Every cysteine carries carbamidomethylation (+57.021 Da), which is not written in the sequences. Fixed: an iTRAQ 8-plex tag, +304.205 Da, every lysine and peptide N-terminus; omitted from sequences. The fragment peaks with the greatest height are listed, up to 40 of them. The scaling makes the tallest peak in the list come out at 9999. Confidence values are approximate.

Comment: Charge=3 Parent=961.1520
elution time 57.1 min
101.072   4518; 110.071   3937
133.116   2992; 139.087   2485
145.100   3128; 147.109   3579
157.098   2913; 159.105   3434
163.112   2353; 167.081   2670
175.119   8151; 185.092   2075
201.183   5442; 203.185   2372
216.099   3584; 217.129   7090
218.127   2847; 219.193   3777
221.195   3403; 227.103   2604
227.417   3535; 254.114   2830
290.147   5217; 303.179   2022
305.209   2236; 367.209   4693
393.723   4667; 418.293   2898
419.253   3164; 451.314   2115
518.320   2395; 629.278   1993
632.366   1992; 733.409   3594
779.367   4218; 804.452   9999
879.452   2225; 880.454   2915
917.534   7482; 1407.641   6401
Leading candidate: NVNTALNTTQIPSSIEDIFNDDR 90%
Modifications: only the fixed ones
Monoisotopic mass: 2880.4408 Da
Share of listed intensity explained: 39%
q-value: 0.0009
Measured neutral mass: 2880.434 Da
Annotation: 101.07 is imm Q; 175.12 is y1; 290.15 is y2; 419.25 is b1; 518.32 is b2; 629.28 is int(PSSIED); 632.37 is b3; 733.41 is b4; 779.37 is y6; 804.45 is b5; 917.53 is b6; 1407.64 is y12

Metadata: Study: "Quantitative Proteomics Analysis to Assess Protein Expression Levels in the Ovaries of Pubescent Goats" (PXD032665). Organism of origin: Capra hircus. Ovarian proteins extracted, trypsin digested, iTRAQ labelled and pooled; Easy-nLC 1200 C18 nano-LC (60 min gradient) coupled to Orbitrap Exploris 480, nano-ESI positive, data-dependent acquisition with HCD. The sample: strain: Anhui white goat; material: ovary; itraq mix: prepubertal and pubertal ovaries. The proteins underwent trypsin digestion.